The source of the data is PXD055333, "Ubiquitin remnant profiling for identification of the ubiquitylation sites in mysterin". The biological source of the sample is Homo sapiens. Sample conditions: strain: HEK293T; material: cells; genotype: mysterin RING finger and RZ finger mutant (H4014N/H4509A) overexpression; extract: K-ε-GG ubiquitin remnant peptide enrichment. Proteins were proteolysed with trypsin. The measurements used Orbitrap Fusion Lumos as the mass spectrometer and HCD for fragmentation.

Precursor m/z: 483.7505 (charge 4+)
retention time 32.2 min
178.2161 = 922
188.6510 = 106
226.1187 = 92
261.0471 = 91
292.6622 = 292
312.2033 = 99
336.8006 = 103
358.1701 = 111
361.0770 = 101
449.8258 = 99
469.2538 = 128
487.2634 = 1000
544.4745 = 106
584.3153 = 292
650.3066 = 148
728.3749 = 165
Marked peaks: [(487.26, "y4"), (584.32, "y5"), (292.66, "y5++"), (728.37, "y7"), (650.31, "b5"), (469.25, "y4-H2O"), (226.12, "int. PQ")]
Peptide: QHQQQK[GG]ALQSGPPQSR
P(correct): 90%
Molecular formula: C79H130N30O27 | Monoisotopic mass: 1930.9722 Da | Precursor error: +0.4 ppm | Matched intensity: 55% | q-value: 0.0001 | From protein: Insulin-like growth factor 2 mRNA-binding protein 3 (IGF2BP3, O00425) | Residues: 562-577 | Taxon: Homo sapiens | Precursor neutral mass: 1930.973 Da